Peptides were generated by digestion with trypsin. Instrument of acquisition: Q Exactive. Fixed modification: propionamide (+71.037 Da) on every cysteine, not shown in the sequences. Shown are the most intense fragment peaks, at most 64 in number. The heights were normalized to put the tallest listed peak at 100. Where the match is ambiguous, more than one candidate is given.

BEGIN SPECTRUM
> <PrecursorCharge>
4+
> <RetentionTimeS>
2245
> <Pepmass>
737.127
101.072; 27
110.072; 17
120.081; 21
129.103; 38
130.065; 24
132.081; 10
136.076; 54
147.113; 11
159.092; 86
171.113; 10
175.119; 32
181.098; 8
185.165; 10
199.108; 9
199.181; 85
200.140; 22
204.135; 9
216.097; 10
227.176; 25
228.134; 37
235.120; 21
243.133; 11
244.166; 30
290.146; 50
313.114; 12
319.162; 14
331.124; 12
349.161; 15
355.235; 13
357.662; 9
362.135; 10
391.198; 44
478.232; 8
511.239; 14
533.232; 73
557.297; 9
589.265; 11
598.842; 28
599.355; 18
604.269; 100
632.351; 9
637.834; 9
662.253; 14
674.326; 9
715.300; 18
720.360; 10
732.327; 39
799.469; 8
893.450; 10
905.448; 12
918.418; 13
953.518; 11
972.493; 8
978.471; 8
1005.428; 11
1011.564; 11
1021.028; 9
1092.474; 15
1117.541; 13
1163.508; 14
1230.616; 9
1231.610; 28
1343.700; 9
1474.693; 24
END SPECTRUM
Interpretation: LIQSDPHNPIDLKPTLASSWQAGADDR
Estimated probability: 99%
Theoretical neutral mass: 2944.4679 Da; Backbone bonds with an ion: 16 of 26
Peak identities:
* 101.072 = imm Q
* 110.072 = imm H
* 159.092 = imm W
* 171.113 = PT-CO internal
* 175.119 = y1
* 181.098 = PT-H2O internal
* 199.108 = PT internal
* 199.181 = a2
* 216.097 = QS internal
* 227.176 = b2
* 235.120 = PH internal
* 290.146 = y2
* 313.114 = QSD-H2O internal
* 331.124 = QSD internal
* 349.161 = PHN internal
* 355.235 = b3
* 357.662 = y7-H2O(2+)
* 533.232 = y5
* 557.297 = b5
* 604.269 = y6
* 674.326 = PHNPID internal
* 715.300 = y7-NH3
* 732.327 = y7
* 905.448 = b8
* 918.418 = y8
* 972.493 = y18(2+)
* 1021.028 = y19(2+)
* 1092.474 = y10
* 1163.508 = y11
* 1230.616 = b11
* 1343.700 = b12
* 1474.693 = y14